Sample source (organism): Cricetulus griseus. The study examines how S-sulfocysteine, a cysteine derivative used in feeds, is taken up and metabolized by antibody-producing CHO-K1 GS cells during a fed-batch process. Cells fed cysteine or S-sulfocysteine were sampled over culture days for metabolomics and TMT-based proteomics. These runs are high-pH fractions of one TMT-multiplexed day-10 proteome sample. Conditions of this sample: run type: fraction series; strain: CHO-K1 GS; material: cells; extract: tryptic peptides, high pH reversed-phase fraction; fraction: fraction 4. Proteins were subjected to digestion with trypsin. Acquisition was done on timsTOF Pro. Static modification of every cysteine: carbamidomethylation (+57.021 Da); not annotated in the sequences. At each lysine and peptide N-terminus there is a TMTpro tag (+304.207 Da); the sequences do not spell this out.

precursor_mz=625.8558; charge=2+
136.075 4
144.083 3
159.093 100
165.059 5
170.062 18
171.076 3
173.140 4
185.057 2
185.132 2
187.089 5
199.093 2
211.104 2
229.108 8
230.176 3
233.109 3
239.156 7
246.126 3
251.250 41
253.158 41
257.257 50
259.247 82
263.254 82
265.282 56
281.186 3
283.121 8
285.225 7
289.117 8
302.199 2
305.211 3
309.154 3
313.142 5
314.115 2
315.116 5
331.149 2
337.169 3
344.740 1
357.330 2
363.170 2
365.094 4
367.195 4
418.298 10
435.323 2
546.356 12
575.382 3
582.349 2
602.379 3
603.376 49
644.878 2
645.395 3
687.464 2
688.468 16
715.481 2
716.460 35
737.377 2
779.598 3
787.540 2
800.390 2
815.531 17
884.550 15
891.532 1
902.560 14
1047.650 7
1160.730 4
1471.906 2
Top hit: LQGIVSWGS [probable]
Elemental formula: C51[13C]7H92N12[15N]2O16
Calculated mass: 1249.6991 Da
Precursor error: -1.7 ppm
Bond coverage: 6 of 8
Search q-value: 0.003
Observed mass: 1249.697 Da
Cleavage: one end was not made by the enzyme
Residues the ladder does not order: W7-S9
Matched peaks: [(418.298, "b1+"), (546.356, "b2+"), (603.376, "b3+"), (716.460, "b4+"), (815.531, "b5+"), (902.560, "b6+"), (884.550, "b6-H2O+"), (575.382, "a3+"), (688.468, "a4+"), (159.093, "Imm-W"), (305.211, "tag ion")]